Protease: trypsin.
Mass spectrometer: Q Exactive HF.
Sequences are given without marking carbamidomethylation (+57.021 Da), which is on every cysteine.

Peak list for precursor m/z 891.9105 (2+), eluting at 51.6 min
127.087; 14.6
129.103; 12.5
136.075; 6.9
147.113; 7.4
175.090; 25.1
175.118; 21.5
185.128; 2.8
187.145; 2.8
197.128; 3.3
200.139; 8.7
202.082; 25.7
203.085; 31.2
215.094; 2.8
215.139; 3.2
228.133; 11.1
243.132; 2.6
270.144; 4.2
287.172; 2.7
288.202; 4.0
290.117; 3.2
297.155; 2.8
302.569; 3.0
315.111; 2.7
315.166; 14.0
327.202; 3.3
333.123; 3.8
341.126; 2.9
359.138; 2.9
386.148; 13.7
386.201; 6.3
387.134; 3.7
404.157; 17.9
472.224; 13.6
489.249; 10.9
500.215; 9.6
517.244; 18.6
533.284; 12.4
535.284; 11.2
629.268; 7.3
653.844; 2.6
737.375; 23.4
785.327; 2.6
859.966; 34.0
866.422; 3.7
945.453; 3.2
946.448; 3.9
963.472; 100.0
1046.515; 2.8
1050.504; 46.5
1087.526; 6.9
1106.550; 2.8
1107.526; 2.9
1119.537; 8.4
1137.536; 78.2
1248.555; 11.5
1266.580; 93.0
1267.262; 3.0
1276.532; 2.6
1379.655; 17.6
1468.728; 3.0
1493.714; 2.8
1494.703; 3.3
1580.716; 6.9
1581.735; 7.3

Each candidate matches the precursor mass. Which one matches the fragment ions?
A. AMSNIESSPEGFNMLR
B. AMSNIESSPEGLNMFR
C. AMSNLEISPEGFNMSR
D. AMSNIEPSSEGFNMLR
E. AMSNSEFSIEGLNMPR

Choose A, AMSNIESSPEGFNMLR.

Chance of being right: 99%
Peaks accounted for: 175.090 is a2 | 175.118 is y1 | 200.139 is internal-NI-CO | 202.082 is internal-SN | 203.085 is b2 | 215.139 is internal-IE-CO | 228.133 is internal-NI | 243.132 is internal-IE | 288.202 is y2 | 290.117 is b3 | 297.155 is internal-SNI-H2O | 315.111 is internal-MSN-H2O | 315.166 is internal-SNI | 333.123 is internal-MSN | 386.148 is b4-H2O | 387.134 is b4-NH3 | 404.157 is b4 | 489.249 is a5 | 500.215 is b5-NH3 | 517.244 is b5 | 533.284 is y4 | 629.268 is b6-NH3 | 737.375 is y6 | 866.422 is y7 | 945.453 is y8-H2O | 946.448 is y8-NH3 | 963.472 is y8 | 1050.504 is y9 | 1119.537 is y10-H2O | 1137.536 is y10 | 1248.555 is y11-H2O | 1266.580 is y11 | 1379.655 is y12 | 1493.714 is y13 | 1580.716 is y14